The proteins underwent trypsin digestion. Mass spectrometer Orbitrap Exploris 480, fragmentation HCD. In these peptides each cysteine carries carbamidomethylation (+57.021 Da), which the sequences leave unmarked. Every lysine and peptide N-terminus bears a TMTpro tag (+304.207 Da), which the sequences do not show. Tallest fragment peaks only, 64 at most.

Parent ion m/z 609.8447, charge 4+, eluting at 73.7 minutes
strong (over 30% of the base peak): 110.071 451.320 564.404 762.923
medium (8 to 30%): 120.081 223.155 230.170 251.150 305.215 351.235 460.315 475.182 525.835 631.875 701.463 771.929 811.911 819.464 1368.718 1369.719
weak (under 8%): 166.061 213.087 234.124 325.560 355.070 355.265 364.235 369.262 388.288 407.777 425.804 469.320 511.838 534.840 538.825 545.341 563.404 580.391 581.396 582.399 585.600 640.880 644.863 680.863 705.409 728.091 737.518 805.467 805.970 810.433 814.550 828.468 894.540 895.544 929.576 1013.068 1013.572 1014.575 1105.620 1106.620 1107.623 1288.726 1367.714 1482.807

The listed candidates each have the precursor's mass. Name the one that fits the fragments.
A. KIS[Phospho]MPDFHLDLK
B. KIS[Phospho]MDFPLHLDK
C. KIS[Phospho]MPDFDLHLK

The answer is C. Per candidate, the matched b and y ions number 10 for A, 7 for B and 15 for C.

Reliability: 0.99
Peak labels: 451.32 y1, 564.40 y2, 701.46 y3, 351.24 y3^2, 814.55 y4, 407.78 y4^2, 929.58 y5, 538.83 y6^2, 1288.73 y8, 644.86 y8^2, 737.52 b1, 369.26 b1^2, 425.80 b2^2, 680.86 b6^2, 811.91 b8^2, 460.32 b3-H3PO4^2, 525.84 b4-H3PO4^2, 631.88 b6-H3PO4^2, 705.41 b7-H3PO4^2, 762.92 b8-H3PO4^2, 819.46 b9-H3PO4^2, 213.09 int PD, 223.16 int LH-CO, 251.15 int LH, 364.24 int LHL, 475.18 int PDFD, 110.07 Imm-H, 120.08 Imm-F, 305.22 cleaved tag